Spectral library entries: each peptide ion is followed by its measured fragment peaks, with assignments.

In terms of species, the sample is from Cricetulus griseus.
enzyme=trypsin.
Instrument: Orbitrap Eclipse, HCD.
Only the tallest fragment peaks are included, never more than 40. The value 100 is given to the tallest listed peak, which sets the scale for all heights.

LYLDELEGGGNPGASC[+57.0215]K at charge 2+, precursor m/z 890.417
• (147.113,37) y1
• (175.119,18)
• (181.624,17)
• (249.160,53) a2
• (260.197,17)
• (277.155,48) b2
• (347.229,22)
• (358.162,34) int(LDE)
• (394.176,25) y3
• (448.277,17)
• (506.237,73)
• (600.286,22)
• (619.288,93) y6
• (634.309,20) b5
• (637.332,17)
• (790.352,17) y8
• (847.374,25) y9
• (865.454,19)
• (866.453,21)
• (880.934,52)
• (904.395,100) y10
• (912.422,24)
• (913.425,47)
• (1033.439,71) y11
• (1141.537,19)
• (1142.540,20)
• (1146.523,40) y12
• (1198.558,21)
• (1199.560,24)
• (1200.565,25)
• (1272.641,34)
• (1273.641,48)
• (1275.567,17) y13
• (1331.602,24)
• (1390.592,30) y14
• (1501.670,20)
• (1503.675,19) y15
• (1519.682,28)
• (1604.767,16)
• (1632.766,29)
Assignment confidence: 99%

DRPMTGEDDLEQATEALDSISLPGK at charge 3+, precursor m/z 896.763
• (175.119,29)
• (181.621,15)
• (181.631,11)
• (204.134,10) y2
• (211.144,9) int(LP)
• (301.188,100) y3
• (414.272,12) y4
• (501.303,15) y5
• (630.266,11) b11^2+
• (694.291,9) b12^2+
• (701.420,8) y7
• (729.814,12) b13^2+
• (730.314,12) b13^2+ iso1
• (771.828,8) b14-NH3^2+
• (787.342,7) b7
• (816.447,23) y8
• (835.852,11) b15-H2O^2+
• (836.082,7)
• (845.362,8)
• (847.475,25)
• (871.374,9) b16-H2O^2+
• (875.463,15)
• (880.380,9) b16^2+
• (888.004,24)
• (924.492,13)
• (925.493,20)
• (929.532,20) y9
• (986.814,8)
• (1000.568,21) y10
• (1017.396,25) b9
• (1025.184,10)
• (1094.561,9)
• (1129.610,11) y11
• (1130.481,19) b10
• (1230.658,17) y12
• (1259.525,26) b11
• (1301.693,10) y13
• (1387.578,9) b12
• (1458.615,9) b13
• (1459.619,10) b13 iso1
Assignment confidence: 99%

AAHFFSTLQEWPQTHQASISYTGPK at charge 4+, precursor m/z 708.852
• (159.092,29) immonium W
• (226.119,6) int(PQ)
• (244.166,4) y2
• (258.109,7) int(QE)
• (280.141,7) b3
• (301.188,6) y3
• (302.151,10)
• (359.173,8)
• (427.210,9) b4
• (505.593,5) y14^3+
• (574.279,11) b5
• (645.329,7) y12^2+
• (652.332,10) y6
• (661.311,5) b6
• (700.849,5) y13-NH3^2+
• (726.338,12)
• (744.348,22) b7-H2O
• (748.880,7) y14-H2O^2+
• (749.378,8) y14-NH3^2+
• (757.885,100) y14^2+
• (762.358,17) b7
• (842.415,7) y15-NH3^2+
• (850.924,27) y15^2+
• (852.443,12) y8
• (857.432,11) b8-H2O
• (875.443,10) b8
• (906.442,8)
• (915.446,13) y16^2+
• (923.485,13) y9
• (968.480,8)
• (970.964,18) y17-NH3^2+
• (979.475,6) y17^2+
• (979.977,8) y17^2+ iso1
• (1003.502,7) b9
• (1051.543,10) y10
• (1058.583,10)
• (1115.604,5)
• (1132.544,19) b10
• (1188.602,8) y11
• (1289.649,7) y12
Assignment confidence: 99%

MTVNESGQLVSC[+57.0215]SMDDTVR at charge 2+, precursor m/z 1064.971
• (160.079,3)
• (175.119,10) y1
• (181.625,5)
• (205.101,4) a2
• (214.119,4) int(VN)
• (215.085,10) b2-H2O
• (233.096,8) b2
• (244.093,9) int(NE)
• (272.172,4)
• (274.188,3) y2
• (314.154,9) b3-H2O
• (331.125,3) int(NES)
• (343.161,4) int(VNE)
• (375.236,15) y3
• (446.207,6) b4
• (490.263,15) y4
• (516.206,4)
• (557.239,3) b5-H2O
• (575.250,7) b5
• (605.290,6) y5
• (728.360,3)
• (736.331,8) y6
• (823.363,13) y7
• (847.363,5) b8
• (942.435,4) b9-H2O
• (943.423,3) b9-NH3
• (960.447,5) b9
• (983.393,15) y8
• (1052.416,3) y9-H2O
• (1070.425,100) y9
• (1169.494,51) y10
• (1282.578,33) y11
• (1393.614,4) b13
• (1410.635,9) y12
• (1450.637,3) y13-NH3
• (1467.658,29) y13
• (1536.670,3) y14-H2O
• (1554.690,33) y14
• (1683.733,10) y15
• (1797.774,10) y16
Assignment confidence: 99%